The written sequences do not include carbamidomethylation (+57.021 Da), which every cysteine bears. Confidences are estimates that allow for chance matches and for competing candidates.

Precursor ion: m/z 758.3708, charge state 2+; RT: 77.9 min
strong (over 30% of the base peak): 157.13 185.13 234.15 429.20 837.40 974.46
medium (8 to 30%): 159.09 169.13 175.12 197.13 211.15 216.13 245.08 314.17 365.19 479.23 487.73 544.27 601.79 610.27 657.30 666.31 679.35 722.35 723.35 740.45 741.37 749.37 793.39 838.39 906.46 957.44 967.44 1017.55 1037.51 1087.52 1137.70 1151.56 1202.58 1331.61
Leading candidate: AIEDIHNLMNMSK (99%)
Share of listed intensity explained: 80%; Cleavages seen: 10 of 12; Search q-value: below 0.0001; From protein: Eukaryotic translation initiation factor 3 subunit A (A0A8R2APM8); Location: 254-266; Residues the ladder does not order: A1-I2, S12-K13
Peak identities: 157.13 a2; 185.13 b2; 216.13 y2-H2O; 234.15 y2; 245.08 internal ED; 314.17 b3; 365.19 y3; 429.20 b4; 479.23 y4; 487.73 y8 2+; 544.27 y9 2+; 601.79 y10 2+; 610.27 y5; 657.30 y11-H2O 2+; 666.31 y11 2+; 679.35 b6; 723.35 y6; 749.37 precursor-H2O 2+; 793.39 b7; 837.40 y7; 906.46 b8; 957.44 y8-NH3; 974.46 y8; 1037.51 b9; 1151.56 b10; 1202.58 y10; 1331.61 y11

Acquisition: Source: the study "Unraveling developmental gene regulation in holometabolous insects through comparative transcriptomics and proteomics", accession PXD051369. The biological material was derived from Bombyx mori. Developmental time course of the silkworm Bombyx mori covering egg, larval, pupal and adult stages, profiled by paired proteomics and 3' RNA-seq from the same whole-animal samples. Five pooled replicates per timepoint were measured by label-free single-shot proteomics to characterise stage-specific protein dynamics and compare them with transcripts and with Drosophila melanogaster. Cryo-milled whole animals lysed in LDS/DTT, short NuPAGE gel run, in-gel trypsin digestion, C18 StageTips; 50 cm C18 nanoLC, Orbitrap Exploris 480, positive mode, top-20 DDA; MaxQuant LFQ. Experimental condition: material: whole animal; time: pupa, day 3 post-pupation; stage: pupa. Digestion was done with trypsin. Tandem mass spectra were obtained on Orbitrap Exploris 480 by means of HCD fragmentation.